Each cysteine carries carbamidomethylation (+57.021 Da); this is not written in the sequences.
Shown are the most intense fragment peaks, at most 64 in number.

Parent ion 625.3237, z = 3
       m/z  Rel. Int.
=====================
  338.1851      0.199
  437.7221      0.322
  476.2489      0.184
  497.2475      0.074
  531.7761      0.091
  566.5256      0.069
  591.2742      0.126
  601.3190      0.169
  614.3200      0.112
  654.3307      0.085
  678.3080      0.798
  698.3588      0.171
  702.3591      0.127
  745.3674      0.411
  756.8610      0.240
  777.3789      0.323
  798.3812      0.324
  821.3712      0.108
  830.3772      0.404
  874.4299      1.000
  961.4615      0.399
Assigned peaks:
mz,ion
476.25,y(4)
591.27,y(5) +D
678.31,y(6) +S
777.38,y(7) +V
874.43,y(8) +P
437.72,y(8)++
961.46,y(9) +S
ID: VVKEDQLTSPVSDSVDR
Confidence: high
Runners-up: -
Formula: C78H132N22O31
Neutral mass: 1872.949 Da
Order taken from the database: V1-T8, S14-R17

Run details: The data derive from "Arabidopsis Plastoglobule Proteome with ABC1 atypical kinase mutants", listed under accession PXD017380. organism=Arabidopsis thaliana. Sample details: strain: Col-0; time: 2.5 weeks growth; medium: soil, 16 hour photoperiod. Digest: trypsin. Spectra from Q Exactive.